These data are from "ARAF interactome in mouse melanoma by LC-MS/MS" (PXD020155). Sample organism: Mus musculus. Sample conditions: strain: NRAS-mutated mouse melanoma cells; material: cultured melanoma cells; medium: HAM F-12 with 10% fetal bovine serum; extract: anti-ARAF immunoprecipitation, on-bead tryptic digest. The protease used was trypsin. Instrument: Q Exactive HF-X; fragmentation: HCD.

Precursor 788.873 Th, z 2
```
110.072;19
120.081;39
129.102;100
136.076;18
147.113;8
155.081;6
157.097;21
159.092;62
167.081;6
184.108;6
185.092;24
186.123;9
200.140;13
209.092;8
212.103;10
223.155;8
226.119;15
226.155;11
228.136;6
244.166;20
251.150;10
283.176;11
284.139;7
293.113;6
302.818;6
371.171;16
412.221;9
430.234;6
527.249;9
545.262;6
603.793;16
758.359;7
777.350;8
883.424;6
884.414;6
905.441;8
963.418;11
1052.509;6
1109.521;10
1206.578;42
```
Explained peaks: 147.113 -> y1, 244.166 -> y2, 430.234 -> y4, 545.262 -> y5, 758.359 -> y7, 905.441 -> y8, 1052.509 -> y9, 1109.521 -> y10, 1206.578 -> y11, 603.793 -> y11^2, 185.092 -> b2, 371.171 -> b3, 129.102 -> y1-18, 226.155 -> y2-18, 412.221 -> y4-18, 527.249 -> y5-18, 167.081 -> b2-18, 157.097 -> a2, 155.081 -> int. PG, 284.139 -> int. PW, 120.081 -> imm(F), 159.092 -> imm(W)
Matches:
- SPWPGFFNVDGEPK (0.99)
Molecular formula: C75H101N17O21
Backbone bonds with an ion: 10 of 13
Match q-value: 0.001
From protein: 2-oxoglutarate dehydrogenase-like, mitochondrial (Ogdhl, E9Q7L0)
Location: 593-606
Precursor neutral mass: 1575.731 Da
Termini: one end was not made by the enzyme